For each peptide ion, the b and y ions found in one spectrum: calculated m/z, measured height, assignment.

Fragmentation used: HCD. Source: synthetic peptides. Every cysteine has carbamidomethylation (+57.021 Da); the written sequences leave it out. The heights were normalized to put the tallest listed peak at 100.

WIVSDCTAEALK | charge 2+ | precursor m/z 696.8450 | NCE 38
- m/z 147.113 intensidad 48 <y1>
- m/z 260.197 intensidad 34 <y2>
- m/z 300.171 intensidad 100 <b2>
- m/z 331.234 intensidad 59 <y3>
- m/z 399.239 intensidad 6 <b3>
- m/z 460.277 intensidad 58 <y4>
- m/z 531.314 intensidad 41 <y5>
- m/z 632.361 intensidad 26 <y6>
- m/z 792.392 intensidad 34 <y7>
- m/z 907.419 intensidad 24 <y8>
- m/z 994.451 intensidad 75 <y9>
- m/z 1093.519 intensidad 73 <y10>
- m/z 1206.604 intensidad 12 <y11>

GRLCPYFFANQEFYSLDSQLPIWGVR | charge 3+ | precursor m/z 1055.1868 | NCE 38
- m/z 175.119 intensidad 32 <y1>
- m/z 214.130 intensidad 4 <b2>
- m/z 274.187 intensidad 4 <y2>
- m/z 292.652 intensidad 2 <b5++>
- m/z 327.214 intensidad 4 <b3>
- m/z 331.209 intensidad 24 <y3>
- m/z 364.216 intensidad 2 <y6++>
- m/z 374.184 intensidad 2 <b6++>
- m/z 447.718 intensidad 4 <b7++>
- m/z 487.245 intensidad 17 <b4>
- m/z 517.288 intensidad 24 <y4>
- m/z 521.252 intensidad 6 <b8++>
- m/z 556.771 intensidad 2 <b9++>
- m/z 584.297 intensidad 2 <b5>
- m/z 613.792 intensidad 2 <b10++>
- m/z 630.372 intensidad 6 <y5>
- m/z 677.822 intensidad 7 <b11++>
- m/z 727.425 intensidad 100 <y6>
- m/z 742.343 intensidad 2 <b12++>
- m/z 747.361 intensidad 19 <b6>
- m/z 840.509 intensidad 27 <y7>
- m/z 894.429 intensidad 27 <b7>
- m/z 968.568 intensidad 8 <y8>
- m/z 997.467 intensidad 1 <b16++>
- m/z 1041.497 intensidad 18 <b8>
- m/z 1055.600 intensidad 50 <y9>
- m/z 1112.535 intensidad 12 <b9>
- m/z 1170.627 intensidad 27 <y10>
- m/z 1226.578 intensidad 11 <b10>
- m/z 1283.711 intensidad 9 <y11>
- m/z 1354.636 intensidad 5 <b11>
- m/z 1370.743 intensidad 18 <y12>
- m/z 1483.679 intensidad 9 <b12>
- m/z 1533.806 intensidad 8 <y13>
- m/z 1630.747 intensidad 2 <b13>
- m/z 1680.874 intensidad 5 <y14>

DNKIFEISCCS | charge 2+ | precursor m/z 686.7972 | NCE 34
- m/z 106.050 intensidad 11 <y1>
- m/z 230.077 intensidad 6 <b2>
- m/z 266.081 intensidad 100 <y2>
- m/z 358.172 intensidad 17 <b3>
- m/z 374.187 intensidad 3 <b6++>
- m/z 426.111 intensidad 26 <y3>
- m/z 471.256 intensidad 27 <b4>
- m/z 513.143 intensidad 13 <y4>
- m/z 618.325 intensidad 12 <b5>
- m/z 626.227 intensidad 3 <y5>
- m/z 634.276 intensidad 4 <b10++>
- m/z 747.367 intensidad 20 <b6>
- m/z 860.451 intensidad 10 <b7>
- m/z 947.483 intensidad 2 <b8>

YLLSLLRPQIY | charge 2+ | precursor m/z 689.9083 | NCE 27
- m/z 182.081 intensidad 11 <y1>
- m/z 277.155 intensidad 100 <b2>
- m/z 295.165 intensidad 10 <y2>
- m/z 390.239 intensidad 24 <b3>
- m/z 423.224 intensidad 1 <y3>
- m/z 451.777 intensidad 1 <y7++>
- m/z 477.271 intensidad 17 <b4>
- m/z 520.277 intensidad 39 <y4>
- m/z 542.829 intensidad 16 <b9++>
- m/z 551.835 intensidad 12 <y9++>
- m/z 590.355 intensidad 12 <b5>
- m/z 599.371 intensidad 13 <b10++>
- m/z 608.377 intensidad 5 <y10++>
- m/z 676.378 intensidad 40 <y5>
- m/z 703.439 intensidad 5 <b6>
- m/z 789.462 intensidad 68 <y6>
- m/z 859.540 intensidad 52 <b7>
- m/z 902.546 intensidad 31 <y7>
- m/z 989.578 intensidad 97 <y8>
- m/z 1084.651 intensidad 22 <b9>
- m/z 1102.662 intensidad 93 <y9>
- m/z 1197.735 intensidad 7 <b10>
- m/z 1215.746 intensidad 4 <y10>

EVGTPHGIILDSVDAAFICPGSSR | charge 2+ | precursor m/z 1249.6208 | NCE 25
- m/z 175.119 intensidad 11 <y1>
- m/z 503.257 intensidad 57 <y5>
- m/z 621.299 intensidad 24 <b6>
- m/z 663.288 intensidad 59 <y6>
- m/z 678.321 intensidad 9 <b7>
- m/z 776.372 intensidad 17 <y7>
- m/z 791.405 intensidad 39 <b8>
- m/z 904.489 intensidad 34 <b9>
- m/z 923.440 intensidad 30 <y8>
- m/z 994.477 intensidad 15 <y9>
- m/z 1017.573 intensidad 19 <b10>
- m/z 1056.531 intensidad 100 <y20++>
- m/z 1065.515 intensidad 60 <y10>
- m/z 1132.600 intensidad 30 <b11>
- m/z 1180.542 intensidad 17 <y11>
- m/z 1185.099 intensidad 8 <y23++>
- m/z 1279.610 intensidad 12 <y12>
- m/z 1318.700 intensidad 7 <b13>
- m/z 1366.642 intensidad 46 <y13>
- m/z 1433.727 intensidad 22 <b14>
- m/z 1481.669 intensidad 27 <y14>
- m/z 1504.764 intensidad 11 <b15>
- m/z 1575.801 intensidad 10 <b16>
- m/z 1594.753 intensidad 27 <y15>
- m/z 1707.837 intensidad 27 <y16>
- m/z 1835.954 intensidad 8 <b18>
- m/z 1877.943 intensidad 8 <y18>

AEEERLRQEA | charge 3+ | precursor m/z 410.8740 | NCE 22
- m/z 201.087 intensidad 14 <b2>
- m/z 451.246 intensidad 8 <y7++>
- m/z 506.762 intensidad 9 <b8++>
- m/z 515.767 intensidad 100 <y8++>
- m/z 571.283 intensidad 13 <b9++>
- m/z 580.289 intensidad 53 <y9++>